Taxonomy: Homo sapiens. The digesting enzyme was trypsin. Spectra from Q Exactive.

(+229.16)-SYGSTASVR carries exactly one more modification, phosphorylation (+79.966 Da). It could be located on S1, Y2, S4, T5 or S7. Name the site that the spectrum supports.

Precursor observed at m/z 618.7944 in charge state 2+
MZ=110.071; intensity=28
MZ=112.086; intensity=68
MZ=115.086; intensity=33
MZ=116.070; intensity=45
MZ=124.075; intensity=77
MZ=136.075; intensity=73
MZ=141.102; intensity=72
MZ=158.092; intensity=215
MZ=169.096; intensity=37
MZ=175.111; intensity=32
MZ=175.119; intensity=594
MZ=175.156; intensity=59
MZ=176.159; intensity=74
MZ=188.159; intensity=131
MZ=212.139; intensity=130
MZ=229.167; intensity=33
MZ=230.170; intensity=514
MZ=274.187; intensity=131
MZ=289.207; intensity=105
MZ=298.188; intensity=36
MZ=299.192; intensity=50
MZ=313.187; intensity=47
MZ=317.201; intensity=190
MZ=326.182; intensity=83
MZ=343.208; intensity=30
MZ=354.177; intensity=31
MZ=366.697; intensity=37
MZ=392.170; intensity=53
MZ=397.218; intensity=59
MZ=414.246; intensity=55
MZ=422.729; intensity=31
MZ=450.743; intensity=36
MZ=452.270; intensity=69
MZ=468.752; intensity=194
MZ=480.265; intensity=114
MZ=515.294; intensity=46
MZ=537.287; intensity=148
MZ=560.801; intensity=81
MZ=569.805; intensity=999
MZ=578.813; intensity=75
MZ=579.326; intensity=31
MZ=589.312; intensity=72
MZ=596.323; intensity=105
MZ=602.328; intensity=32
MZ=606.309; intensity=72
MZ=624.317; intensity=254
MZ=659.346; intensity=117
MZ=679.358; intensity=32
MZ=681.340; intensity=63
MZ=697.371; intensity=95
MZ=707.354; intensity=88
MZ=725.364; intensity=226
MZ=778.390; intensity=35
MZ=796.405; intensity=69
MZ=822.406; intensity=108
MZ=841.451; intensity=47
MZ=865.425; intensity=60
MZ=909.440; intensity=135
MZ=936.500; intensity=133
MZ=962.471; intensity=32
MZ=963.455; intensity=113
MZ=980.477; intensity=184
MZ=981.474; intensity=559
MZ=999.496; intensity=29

Answer: S7 ((+229.16)-SYGSTAS(+79.97)VR). Agreement with b5 at 725.364 and b6 at 796.405 is found for S7 but not for T5. Take b4 at 624.317, b5 at 725.364 and b6 at 796.405: this evidence fits S7 and not S4. S7, not Y2, is consistent with b3 at 537.287, b4 at 624.317 and b5 at 725.364.

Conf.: high
Fragment assignments: {"y1 +R": 175.119, "y2 +V": 274.187, "b1 +(+229.16)-S": 317.201, "b2 +Y": 480.265, "b3 +G": 537.287, "b4 +S": 624.317, "b5 +T": 725.364, "b6 +A": 796.405, "y1-NH3": 158.092, "y3-H3PO4": 343.208, "y4-H3PO4": 414.246, "y5-H3PO4": 515.294, "y6-H3PO4": 602.328, "y7-H3PO4": 659.346, "y8-H3PO4": 822.406, "b4-H2O": 606.309, "b5-H2O": 707.354, "b6-H2O": 778.390, "b7-H3PO4": 865.425, "a1": 289.207, "a2": 452.270, "a4": 596.323, "a5": 697.371, "precursor-H3PO4++": 569.805, "imm R-NH3": 112.086, "imm Y": 136.075, "whole tag": 230.170}